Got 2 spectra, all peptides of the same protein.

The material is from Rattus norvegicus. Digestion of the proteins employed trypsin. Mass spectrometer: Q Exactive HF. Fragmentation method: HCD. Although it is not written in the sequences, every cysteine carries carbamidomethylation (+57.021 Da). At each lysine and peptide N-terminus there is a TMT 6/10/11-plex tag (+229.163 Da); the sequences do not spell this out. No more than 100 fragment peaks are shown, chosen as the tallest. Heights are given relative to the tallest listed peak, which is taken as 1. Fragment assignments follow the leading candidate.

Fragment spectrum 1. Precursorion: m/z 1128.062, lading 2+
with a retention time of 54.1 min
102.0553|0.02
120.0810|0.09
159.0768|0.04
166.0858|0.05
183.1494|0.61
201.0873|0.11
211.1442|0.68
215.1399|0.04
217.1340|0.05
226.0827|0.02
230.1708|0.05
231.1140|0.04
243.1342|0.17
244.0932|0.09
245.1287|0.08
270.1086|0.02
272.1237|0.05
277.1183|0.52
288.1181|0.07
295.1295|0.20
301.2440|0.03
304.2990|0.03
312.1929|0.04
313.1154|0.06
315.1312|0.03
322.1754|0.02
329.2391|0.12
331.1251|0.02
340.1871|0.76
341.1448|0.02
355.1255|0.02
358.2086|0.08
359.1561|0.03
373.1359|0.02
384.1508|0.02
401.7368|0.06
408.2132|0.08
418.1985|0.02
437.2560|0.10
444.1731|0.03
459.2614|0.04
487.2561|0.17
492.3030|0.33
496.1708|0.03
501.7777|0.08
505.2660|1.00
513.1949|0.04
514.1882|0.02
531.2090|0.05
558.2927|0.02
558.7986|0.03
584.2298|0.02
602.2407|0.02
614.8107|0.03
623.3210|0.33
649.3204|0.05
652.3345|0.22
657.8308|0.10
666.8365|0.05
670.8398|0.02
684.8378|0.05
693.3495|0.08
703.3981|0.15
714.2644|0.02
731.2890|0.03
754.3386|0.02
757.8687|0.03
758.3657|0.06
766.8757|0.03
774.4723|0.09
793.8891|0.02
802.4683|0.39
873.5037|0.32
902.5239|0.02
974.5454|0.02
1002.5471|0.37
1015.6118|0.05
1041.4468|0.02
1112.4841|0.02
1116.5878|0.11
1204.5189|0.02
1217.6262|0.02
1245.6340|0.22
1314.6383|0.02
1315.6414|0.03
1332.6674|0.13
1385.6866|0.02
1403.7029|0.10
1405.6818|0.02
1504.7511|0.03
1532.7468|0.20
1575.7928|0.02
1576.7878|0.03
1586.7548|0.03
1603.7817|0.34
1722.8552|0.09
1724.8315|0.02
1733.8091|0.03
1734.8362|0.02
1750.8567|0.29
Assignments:
166.0858 → y1
295.1295 → y2
408.2132 → y3
505.2660 → y4
652.3345 → y5
329.2391 → b1
492.3030 → b2
703.3981 → b4
802.4683 → b5
873.5037 → b6
1002.5471 → b7
1116.5878 → b8
1245.6340 → b9
1332.6674 → b10
1403.7029 → b11
1532.7468 → b12
1603.7817 → b13
1750.8567 → b14
277.1183 → y2-H2O
487.2561 → y4-H2O
1315.6414 → b10-NH3
1385.6866 → b11-H2O
1586.7548 → b13-NH3
301.2440 → a1
774.4723 → a5
974.5454 → a7
1504.7511 → a12
1575.7928 → a13
1722.8552 → a14
159.0768 → int(SA)
183.1494 → int(PL-CO)
201.0873 → int(AE)
211.1442 → int(PL)
215.1399 → int(LE-CO)
217.1340 → int(FP-CO)
226.0827 → int(EN-H2O)
243.1342 → int(LE)
244.0932 → int(EN)
245.1287 → int(FP)
270.1086 → int(ESA-H2O)
272.1237 → int(AEA)
288.1181 → int(ESA)
313.1154 → int(NES-H2O)
315.1312 → int(AEN)
322.1754 → int(PLE-H2O)
331.1251 → int(NES)
340.1871 → int(PLE)
355.1255 → int(ENE-H2O)
359.1561 → int(SAEA)
373.1359 → int(ENE)
444.1731 → int(AENE)
102.0553 → imm. E
120.0810 → imm. F
230.1708 → whole tag
1576.7878 → a13 isotope
Call: VYPNVAENESAEAFPLEF, probability 0.99

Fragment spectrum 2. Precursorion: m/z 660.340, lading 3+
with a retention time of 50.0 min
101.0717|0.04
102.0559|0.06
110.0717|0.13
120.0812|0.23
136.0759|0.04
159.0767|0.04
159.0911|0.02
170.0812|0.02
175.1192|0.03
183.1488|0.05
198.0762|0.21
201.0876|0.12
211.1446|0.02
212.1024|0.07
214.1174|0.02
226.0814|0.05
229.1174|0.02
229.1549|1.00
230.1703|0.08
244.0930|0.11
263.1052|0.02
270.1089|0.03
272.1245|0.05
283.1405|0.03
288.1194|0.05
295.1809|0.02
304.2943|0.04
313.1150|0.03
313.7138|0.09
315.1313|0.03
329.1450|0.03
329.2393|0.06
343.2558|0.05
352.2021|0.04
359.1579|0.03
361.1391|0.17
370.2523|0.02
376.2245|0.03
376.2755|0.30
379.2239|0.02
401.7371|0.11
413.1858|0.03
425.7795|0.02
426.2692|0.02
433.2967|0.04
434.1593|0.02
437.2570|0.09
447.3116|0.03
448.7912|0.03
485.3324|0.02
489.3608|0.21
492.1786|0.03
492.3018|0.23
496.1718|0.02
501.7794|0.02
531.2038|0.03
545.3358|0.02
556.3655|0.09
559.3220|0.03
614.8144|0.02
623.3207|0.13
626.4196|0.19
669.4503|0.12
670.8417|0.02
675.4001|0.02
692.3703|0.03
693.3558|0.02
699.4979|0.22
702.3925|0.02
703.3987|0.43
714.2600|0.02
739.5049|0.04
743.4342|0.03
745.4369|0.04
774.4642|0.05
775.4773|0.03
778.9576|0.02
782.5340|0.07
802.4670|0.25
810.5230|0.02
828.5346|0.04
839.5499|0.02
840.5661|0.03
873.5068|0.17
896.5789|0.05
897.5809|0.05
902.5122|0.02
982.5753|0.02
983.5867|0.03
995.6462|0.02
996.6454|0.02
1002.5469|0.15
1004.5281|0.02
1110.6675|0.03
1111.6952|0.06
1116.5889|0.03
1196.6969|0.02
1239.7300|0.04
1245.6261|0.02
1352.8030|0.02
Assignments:
229.1549 → y2
376.2245 → y3
329.2393 → b1
492.3018 → b2
703.3987 → b4
802.4670 → b5
873.5068 → b6
1002.5469 → b7
1116.5889 → b8
1245.6261 → b9
211.1446 → y2-H2O
675.4001 → a4
270.1089 → int(ESA-H2O)
272.1245 → int(AEA)
288.1194 → int(ESA)
315.1313 → int(AEN)
359.1579 → int(SAEA)
102.0559 → imm. E
120.0812 → imm. F
136.0759 → imm. Y
230.1703 → whole tag
Call: VYPNVAENESAEAFPL, probability 0.99

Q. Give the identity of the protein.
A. Pro-opiomelanocortin (Pomc, P01194).

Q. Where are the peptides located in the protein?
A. VYPNVAENESAEAFPL (145-160), VYPNVAENESAEAFPLEF (145-162).

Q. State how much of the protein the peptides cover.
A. 8% (18 of 235 residues).